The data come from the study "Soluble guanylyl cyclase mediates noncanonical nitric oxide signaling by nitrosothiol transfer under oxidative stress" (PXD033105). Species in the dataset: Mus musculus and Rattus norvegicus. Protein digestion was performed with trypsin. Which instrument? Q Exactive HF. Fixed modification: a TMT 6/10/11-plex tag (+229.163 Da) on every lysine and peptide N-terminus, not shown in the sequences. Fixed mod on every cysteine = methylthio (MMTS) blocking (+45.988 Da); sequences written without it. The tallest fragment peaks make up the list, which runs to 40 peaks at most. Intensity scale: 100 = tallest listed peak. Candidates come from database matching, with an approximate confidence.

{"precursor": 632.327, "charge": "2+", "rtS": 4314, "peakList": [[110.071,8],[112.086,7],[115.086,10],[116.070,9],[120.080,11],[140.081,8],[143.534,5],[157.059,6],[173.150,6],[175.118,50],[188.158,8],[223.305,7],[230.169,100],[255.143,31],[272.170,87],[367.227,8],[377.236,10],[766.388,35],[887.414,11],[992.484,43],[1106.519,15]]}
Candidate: FSSSQPEPR [secure]
Bond coverage: 4 of 8
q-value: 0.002
Measured neutral mass: 1262.639 Da
Ion assignments:
230.169 → tag ion
272.170 → y2
175.118 → y1
992.484 → b7
766.388 → b5
255.143 → y2-NH3
120.080 → imm F
887.414 → y8
377.236 → b1
112.086 → imm R-NH3